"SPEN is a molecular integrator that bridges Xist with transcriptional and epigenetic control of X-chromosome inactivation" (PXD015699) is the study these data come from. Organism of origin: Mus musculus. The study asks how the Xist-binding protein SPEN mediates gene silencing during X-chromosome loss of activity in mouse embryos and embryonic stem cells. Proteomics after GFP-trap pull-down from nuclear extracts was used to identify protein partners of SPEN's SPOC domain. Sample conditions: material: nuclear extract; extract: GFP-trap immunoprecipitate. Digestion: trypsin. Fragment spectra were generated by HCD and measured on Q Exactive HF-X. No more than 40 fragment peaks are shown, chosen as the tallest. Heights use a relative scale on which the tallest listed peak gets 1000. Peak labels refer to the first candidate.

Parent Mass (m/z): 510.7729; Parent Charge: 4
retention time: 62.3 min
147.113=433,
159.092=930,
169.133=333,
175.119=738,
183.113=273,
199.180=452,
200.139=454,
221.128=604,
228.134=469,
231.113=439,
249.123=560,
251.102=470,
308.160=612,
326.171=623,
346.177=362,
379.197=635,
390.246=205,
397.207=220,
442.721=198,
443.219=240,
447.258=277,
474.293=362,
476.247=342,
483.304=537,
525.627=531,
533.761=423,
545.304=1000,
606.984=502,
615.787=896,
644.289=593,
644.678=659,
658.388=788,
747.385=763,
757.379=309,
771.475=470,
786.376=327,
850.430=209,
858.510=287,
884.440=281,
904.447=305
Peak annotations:
147.113: y1
447.258: y5
747.385: y7
884.440: y8
442.721: y8 2+
615.787: y11 2+
786.376: y14 2+
850.430: y15 2+
228.134: b2
200.139: a2
Proposed peptide: LNIKDLLSQMHHYSGGVK (confidence 0.90)
Elemental formula: C90H146N26O26S; Monoisotopic mass: 2039.0622 Da; Precursor mass error: +0.1 ppm; Share of listed intensity explained: 23%; Cleavages seen: 8 of 17; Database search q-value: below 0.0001; Protein match: Testis-expressed protein 10 (Tex10, Q3URQ0); Species: Mus musculus